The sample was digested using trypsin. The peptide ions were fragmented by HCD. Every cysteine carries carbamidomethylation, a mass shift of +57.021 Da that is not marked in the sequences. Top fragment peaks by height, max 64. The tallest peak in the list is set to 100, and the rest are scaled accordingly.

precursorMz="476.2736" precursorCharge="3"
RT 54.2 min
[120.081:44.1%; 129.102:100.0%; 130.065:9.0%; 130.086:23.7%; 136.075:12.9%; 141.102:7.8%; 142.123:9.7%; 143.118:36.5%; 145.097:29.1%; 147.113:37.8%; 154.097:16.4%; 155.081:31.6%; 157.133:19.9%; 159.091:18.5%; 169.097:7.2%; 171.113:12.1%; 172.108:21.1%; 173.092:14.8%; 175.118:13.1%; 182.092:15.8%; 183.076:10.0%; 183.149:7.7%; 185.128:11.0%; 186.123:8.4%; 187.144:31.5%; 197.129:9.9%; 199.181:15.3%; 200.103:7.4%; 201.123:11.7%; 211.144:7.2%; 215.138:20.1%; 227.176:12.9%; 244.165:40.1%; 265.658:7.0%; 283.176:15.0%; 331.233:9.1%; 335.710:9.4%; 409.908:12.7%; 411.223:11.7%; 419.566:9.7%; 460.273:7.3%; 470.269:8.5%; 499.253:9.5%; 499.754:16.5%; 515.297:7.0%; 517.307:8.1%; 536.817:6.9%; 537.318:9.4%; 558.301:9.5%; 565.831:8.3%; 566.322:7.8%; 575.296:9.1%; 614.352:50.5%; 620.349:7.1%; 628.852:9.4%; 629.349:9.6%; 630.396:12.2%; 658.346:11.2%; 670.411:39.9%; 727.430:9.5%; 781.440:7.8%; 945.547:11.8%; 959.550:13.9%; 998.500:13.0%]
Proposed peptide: QAPGKFQPLEALK
How sure: 99%
Chemical formula: C66H107N17O18
Matched intensity: 47%
Backbone bonds with an ion: 9 of 12
Precursor neutral mass: 1425.799 Da
Residues whose order the peaks leave open: Q1-A2, P8-L9, A11-L12
Fragment ions:
- 147.113: y1 +K
- 331.233: y3 +AL
- 460.273: y4 +E
- 670.411: y6 +PL
- 335.710: y6++
- 945.547: y8 +FQ
- 537.318: y9++ +K
- 565.831: y10++ +G
- 614.352: y11++ +P
- 409.908: y11+++
- 200.103: b2 +QA
- 629.349: b6
- 129.102: y1-H2O
- 130.086: y1-NH3
- 781.440: y7-NH3
- 182.092: b2-H2O
- 183.076: b2-NH3
- 575.296: b11-H2O++
- 172.108: a2
- 470.269: precursor-H2O+++
- 283.176: int PGK
- 411.223: int PLEA
- 558.301: int PGKFQ
- 120.081: Imm-F